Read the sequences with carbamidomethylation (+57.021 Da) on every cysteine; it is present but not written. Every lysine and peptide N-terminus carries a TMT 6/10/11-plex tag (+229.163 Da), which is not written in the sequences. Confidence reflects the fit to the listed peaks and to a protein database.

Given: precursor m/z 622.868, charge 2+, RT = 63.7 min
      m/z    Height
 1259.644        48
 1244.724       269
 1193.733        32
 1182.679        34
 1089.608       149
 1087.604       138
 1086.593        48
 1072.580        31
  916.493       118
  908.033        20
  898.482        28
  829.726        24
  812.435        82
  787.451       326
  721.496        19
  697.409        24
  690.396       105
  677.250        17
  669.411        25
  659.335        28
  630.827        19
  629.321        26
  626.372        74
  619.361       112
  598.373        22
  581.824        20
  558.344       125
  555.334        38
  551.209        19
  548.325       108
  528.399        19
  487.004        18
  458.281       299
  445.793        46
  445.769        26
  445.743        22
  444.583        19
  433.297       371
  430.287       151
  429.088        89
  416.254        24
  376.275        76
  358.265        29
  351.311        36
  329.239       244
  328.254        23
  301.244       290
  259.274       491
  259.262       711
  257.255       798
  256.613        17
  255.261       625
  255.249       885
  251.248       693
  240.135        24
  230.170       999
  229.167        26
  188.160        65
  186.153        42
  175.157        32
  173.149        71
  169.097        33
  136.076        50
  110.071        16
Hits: {"VEPAADGK": "very strong, 99%"}
PTMs: only the fixed ones | Elemental formula: C49[13C]8H95N11[15N]2O17 | Calculated mass: 1243.7178 Da | Share of listed intensity explained: 40% | Bonds covered: 7 of 7 | Protein: Large ribosomal subunit protein eL28 (A0A3Q2DKE8) | Location: 51-58 | Organism: Cyprinodon variegatus | Measured neutral mass: 1243.721 Da | Termini: one end was not made by the enzyme
Explained peaks:
| m/z | ion |
|---|---|
| 230.170 | cleaved tag |
| 240.135 | internal PAA |
| 301.244 | a1 |
| 329.239 | b1 |
| 358.265 | y1-H2O |
| 376.275 | y1 |
| 430.287 | a2 |
| 433.297 | y2 |
| 458.281 | b2 |
| 548.325 | y3 |
| 555.334 | b3 |
| 598.373 | a4 |
| 619.361 | y4 |
| 626.372 | b4 |
| 669.411 | a5 |
| 690.396 | y5 |
| 697.409 | b5 |
| 787.451 | y6 |
| 812.435 | b6 |
| 898.482 | y7-H2O |
| 916.493 | y7 |
| 1244.724 | precursor |

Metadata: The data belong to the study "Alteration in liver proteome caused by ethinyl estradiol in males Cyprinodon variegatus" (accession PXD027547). The sample derives from Cyprinodon variegatus. Experimental condition: run type: fraction series; material: liver; sex: male; TMT mix: 5 ethinyl estradiol 100 ng/L pools and 5 solvent control (DMSO) pools; time: 7 days exposure. enzyme=trypsin. Source instrument: LTQ Orbitrap Elite.